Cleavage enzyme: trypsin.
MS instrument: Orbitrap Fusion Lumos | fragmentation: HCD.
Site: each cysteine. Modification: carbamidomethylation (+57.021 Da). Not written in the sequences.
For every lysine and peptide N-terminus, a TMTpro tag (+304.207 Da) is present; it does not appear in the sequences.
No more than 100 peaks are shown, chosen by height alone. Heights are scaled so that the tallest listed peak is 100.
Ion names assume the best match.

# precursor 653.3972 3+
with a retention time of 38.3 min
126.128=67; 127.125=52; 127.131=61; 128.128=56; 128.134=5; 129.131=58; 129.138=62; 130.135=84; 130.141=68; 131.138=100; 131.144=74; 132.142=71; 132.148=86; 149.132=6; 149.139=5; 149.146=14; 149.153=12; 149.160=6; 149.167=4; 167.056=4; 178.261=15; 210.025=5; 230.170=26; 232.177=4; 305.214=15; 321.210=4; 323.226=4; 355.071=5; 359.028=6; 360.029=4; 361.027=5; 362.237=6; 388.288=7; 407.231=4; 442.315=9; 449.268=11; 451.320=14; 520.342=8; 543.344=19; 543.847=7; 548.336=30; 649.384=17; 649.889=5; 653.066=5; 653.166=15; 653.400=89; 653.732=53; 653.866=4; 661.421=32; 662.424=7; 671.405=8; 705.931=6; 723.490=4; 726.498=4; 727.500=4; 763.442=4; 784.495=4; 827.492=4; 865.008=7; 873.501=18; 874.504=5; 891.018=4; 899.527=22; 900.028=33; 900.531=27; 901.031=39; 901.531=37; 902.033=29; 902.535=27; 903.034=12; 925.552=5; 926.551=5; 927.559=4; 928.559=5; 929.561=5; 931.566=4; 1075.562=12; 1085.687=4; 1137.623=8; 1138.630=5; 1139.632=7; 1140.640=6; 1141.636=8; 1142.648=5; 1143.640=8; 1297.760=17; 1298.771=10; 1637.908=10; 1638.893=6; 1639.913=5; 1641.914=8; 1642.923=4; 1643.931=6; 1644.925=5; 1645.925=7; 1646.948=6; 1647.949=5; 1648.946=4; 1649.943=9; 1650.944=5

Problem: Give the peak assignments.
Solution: 451.320: y1, 442.315: y2++, 1085.687: y4, 543.344: y4++, 1297.760: y6, 649.384: y6++, 705.931: y7++, 362.237: b1, 449.268: b2, 548.336: b3, 661.421: b4, 873.501: b6, 1075.562: b8, 520.342: a3, 653.400: parent+++, 305.214: intact tag, 126.128: reporter ion, 127.125: reporter ion, 127.131: reporter ion, 128.128: reporter ion, 128.134: reporter ion, 129.131: reporter ion, 129.138: reporter ion, 130.135: reporter ion, 130.141: reporter ion, 131.138: reporter ion, 131.144: reporter ion, 132.142: reporter ion, 132.148: reporter ion, 543.847: y4++ isotope, 649.889: y6++ isotope, 653.732: parent+++ isotope, 662.424: b4 isotope, 874.504: b6 isotope, 1298.771: y6 isotope

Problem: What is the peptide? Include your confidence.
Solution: GSVLPN[+0.9840]SDKK
Confidence in the match: 0.99

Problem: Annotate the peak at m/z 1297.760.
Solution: Ion: y6. m/z: 1297.760. Corresponds to the last 6 residues (PNSDKK), charge 1+.

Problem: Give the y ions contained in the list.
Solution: y1, y2, y4, y6 and y7.

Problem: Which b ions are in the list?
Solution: b1, b2, b3, b4, b6 and b8.

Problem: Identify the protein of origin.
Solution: Sterol carrier protein 2 (Scp2, P32020), residues 483 to 492.